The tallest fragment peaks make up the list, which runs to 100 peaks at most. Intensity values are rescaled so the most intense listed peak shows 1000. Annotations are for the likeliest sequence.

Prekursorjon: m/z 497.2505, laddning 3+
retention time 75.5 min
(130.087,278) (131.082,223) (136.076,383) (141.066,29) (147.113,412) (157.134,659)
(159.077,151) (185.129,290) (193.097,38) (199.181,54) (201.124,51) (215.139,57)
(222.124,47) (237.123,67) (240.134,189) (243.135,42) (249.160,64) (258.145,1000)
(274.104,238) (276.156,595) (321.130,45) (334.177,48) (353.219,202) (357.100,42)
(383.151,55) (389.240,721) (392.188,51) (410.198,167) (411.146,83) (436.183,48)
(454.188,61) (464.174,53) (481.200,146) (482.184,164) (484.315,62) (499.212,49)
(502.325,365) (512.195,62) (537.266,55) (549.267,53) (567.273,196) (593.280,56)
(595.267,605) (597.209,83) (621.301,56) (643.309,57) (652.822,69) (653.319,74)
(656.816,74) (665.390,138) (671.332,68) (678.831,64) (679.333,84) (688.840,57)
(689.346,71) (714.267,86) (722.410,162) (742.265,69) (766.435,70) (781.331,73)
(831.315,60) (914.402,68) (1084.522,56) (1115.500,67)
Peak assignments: y2-H2O = 258.15; y3 = 389.24; a2 = 157.13; b6 = 595.27; y2 = 276.16; y1 = 147.11; immonium Y = 136.08; y4 = 502.33; b2 = 185.13; y1-NH3 = 130.09; internal AS-CO = 131.08; a6 = 567.27; b5 = 482.18; internal AS = 159.08; y5 = 665.39; internal SAD(+23.96)I = 411.15; y6 = 766.44; y4-H2O = 484.32; a5 = 454.19; internal IE-CO = 215.14; b5-H2O = 464.17; internal IE = 243.14; internal AS-H2O = 141.07
Top candidate: LASADIETYLLEK with an aluminium ion in place of three protons (+23.958 Da); the site is not settled
Confidence: 0.90
Other possibilities: none close

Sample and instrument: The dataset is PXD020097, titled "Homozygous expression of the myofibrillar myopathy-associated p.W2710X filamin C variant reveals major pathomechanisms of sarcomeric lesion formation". The specimen is from Mus musculus. The sample: material: soleus muscle fiber sarcoplasm, laser-microdissected; extract: tryptic digest. The digesting enzyme was trypsin. Measurements were performed with Q Exactive as the instrument.